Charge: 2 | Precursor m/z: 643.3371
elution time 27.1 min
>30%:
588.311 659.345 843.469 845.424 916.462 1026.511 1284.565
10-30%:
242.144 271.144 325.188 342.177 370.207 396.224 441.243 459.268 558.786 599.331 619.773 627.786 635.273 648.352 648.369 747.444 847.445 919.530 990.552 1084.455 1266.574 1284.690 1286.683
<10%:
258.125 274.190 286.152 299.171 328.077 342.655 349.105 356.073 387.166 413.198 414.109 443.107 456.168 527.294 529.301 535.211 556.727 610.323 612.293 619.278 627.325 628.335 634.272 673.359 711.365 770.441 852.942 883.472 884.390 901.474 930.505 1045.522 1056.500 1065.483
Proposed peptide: VAAQAWAEGQVR
Match confidence: firm, 99%
Mods: none
Monoisotopic mass: 1284.6575 Da
Mass error: +1.7 ppm
Intensity explained: 38%
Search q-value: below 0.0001
Precursor neutral mass: 1284.660 Da
Order not shown by the fragments: V1-Q4, G9-Q10, V11-R12
Fragment annotation: 274.190 is y2, 459.268 is y4, 588.311 is y5, 659.345 is y6, 845.424 is y7, 916.462 is y8, 370.207 is b4, 441.243 is b5, 627.325 is b6, 1026.511 is y9-H2O, 599.331 is a6, 342.177 is int. AAQA, 387.166 is int. WAE

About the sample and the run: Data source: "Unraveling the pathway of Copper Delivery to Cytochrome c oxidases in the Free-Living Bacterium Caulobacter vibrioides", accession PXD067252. Origin (species): Caulobacter vibrioides NA1000. Conditions of this sample: strain: NA1000; material: whole cells. Protease used: trypsin. The instrument in this experiment was timsTOF Pro.